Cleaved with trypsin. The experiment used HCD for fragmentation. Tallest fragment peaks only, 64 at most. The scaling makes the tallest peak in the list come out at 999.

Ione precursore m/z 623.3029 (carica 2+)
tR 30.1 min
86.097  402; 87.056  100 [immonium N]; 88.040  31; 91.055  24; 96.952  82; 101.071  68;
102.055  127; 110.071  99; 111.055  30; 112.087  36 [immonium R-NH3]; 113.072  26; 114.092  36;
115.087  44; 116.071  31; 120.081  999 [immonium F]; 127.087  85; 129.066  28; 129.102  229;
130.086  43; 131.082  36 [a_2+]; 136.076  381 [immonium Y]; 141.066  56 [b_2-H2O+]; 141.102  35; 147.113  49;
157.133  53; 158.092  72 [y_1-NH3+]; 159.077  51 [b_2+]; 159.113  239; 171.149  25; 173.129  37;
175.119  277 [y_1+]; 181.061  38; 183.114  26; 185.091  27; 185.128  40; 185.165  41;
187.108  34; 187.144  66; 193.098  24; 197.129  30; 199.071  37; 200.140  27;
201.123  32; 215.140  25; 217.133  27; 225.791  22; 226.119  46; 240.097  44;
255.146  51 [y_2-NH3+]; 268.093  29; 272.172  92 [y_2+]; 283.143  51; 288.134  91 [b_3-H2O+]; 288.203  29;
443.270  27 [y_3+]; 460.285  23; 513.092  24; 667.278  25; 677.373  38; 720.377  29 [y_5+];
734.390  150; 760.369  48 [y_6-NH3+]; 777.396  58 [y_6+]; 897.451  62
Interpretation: GTFYGNYK[+43.0058]PR (90%)
Chemical formula: C57H80N16O16 | Calculated monoisotopic mass: 1244.5938 Da | Share of listed intensity explained: 46% | Bonds covered: 6 of 9 | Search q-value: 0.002